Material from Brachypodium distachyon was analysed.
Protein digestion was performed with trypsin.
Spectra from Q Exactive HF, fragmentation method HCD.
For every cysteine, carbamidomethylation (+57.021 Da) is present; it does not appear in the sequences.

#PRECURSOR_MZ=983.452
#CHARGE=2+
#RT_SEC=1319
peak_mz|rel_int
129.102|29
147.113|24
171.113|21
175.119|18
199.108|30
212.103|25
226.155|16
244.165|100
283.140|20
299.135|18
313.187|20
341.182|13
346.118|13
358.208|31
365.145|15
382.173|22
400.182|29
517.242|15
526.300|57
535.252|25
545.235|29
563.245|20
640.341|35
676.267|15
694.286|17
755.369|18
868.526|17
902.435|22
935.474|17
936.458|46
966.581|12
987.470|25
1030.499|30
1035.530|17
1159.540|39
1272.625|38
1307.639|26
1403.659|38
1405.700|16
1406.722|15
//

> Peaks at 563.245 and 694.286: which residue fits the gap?
The residue matching the gap of 131.041 is methionine (M), residue mass 131.040.

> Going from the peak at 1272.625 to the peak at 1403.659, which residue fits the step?
The gap is 131.034, which matches methionine (M), residue mass 131.040.

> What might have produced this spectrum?
TPNSYMLEQFDNPANPK, 99%

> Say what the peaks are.
y1 = 147.113 | y2 = 244.165 | y3 = 358.208 | y5 = 526.300 | y6 = 640.341 | y7 = 755.369 | y8 = 902.435 | y9 = 1030.499 | y10 = 1159.540 | y11 = 1272.625 | y12 = 1403.659 | b2 = 199.108 | b4 = 400.182 | b5 = 563.245 | b6 = 694.286 | y1-H2O = 129.102 | y2-H2O = 226.155 | y3-NH3 = 341.182 | b4-H2O = 382.173 | b5-H2O = 545.235 | a2 = 171.113 | a5 = 535.252 | internal PN = 212.103 | internal NPA = 283.140 | internal PNS = 299.135 | internal NSY = 365.145

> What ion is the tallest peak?
The peak at m/z 244.165 belongs to y2, i.e. the last 2 residues (PK), charge 1+.